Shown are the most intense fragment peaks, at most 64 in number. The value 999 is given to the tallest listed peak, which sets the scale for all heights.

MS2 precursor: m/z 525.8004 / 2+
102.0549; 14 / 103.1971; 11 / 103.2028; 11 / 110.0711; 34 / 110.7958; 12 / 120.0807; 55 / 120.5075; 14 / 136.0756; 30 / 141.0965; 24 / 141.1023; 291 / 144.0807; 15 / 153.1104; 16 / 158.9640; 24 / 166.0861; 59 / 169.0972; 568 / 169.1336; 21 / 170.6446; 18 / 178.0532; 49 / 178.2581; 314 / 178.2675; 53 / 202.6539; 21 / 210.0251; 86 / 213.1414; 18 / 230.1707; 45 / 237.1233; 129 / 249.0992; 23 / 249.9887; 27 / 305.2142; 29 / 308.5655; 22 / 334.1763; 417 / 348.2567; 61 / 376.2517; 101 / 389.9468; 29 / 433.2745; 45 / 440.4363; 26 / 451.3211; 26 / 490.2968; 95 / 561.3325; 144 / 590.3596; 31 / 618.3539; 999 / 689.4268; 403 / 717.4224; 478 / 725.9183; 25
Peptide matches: {"[+304.2071]-AGGAGVPAF": 0.99}
Molecular formula: C42[13C]7H76N10[15N]2O13; Calculated mass: 1049.5830 Da; Bond coverage: 8 of 8; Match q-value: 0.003; Protein match: Succinyl-CoA:3-ketoacid coenzyme A transferase 1, mitochondrial (Oxct1, Q9D0K2); Residues: 147-155; Taxon: Mus musculus; Precursor neutral mass: 1049.586 Da; Peptide ends: one end was not made by the enzyme; Order not shown by the fragments: none
Fragment matches:
618.3539: b5
169.0972: int(PA)
717.4224: b6
334.1763: y3
689.4268: a6
141.1023: int(PA-CO)
561.3325: b4
237.1233: y2
376.2517: b1
490.2968: b3
348.2567: a1
166.0861: y1
120.0807: imm F
433.2745: b2
590.3596: a5
305.2142: tag ion

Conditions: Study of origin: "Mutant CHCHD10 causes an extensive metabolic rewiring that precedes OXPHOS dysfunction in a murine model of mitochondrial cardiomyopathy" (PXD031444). The material is from Mus musculus. Experimental condition: material: heart. The sample was digested using trypsin. Instrument used: Orbitrap Fusion Lumos. Fragmentation used: HCD.